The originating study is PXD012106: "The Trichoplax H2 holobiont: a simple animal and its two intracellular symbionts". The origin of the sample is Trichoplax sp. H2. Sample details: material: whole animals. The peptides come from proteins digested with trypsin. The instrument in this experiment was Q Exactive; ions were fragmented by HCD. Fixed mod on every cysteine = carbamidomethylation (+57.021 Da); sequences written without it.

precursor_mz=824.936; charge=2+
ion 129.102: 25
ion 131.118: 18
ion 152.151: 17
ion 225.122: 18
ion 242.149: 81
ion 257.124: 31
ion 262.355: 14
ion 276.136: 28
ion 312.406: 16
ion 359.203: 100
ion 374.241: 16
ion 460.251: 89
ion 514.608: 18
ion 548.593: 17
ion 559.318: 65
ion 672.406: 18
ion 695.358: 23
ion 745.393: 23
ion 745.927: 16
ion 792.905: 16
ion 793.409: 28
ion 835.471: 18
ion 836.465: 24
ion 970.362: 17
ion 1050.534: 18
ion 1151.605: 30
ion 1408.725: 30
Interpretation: IQQQTNTYIVTPSR
Match probability: 99%
Other possibilities: none in contention
Monoisotopic mass: 1647.8580 Da | Intensity explained: 55% | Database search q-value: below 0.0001 | Stretches of unproven order: I1-Q2, T5-T7, P12-R14
Interpreted peaks:
- 225.122: b2-NH3
- 242.149: b2
- 257.124: int. QQ
- 359.203: y3
- 460.251: y4
- 559.318: y5
- 672.406: y6
- 835.471: y7
- 1151.605: y10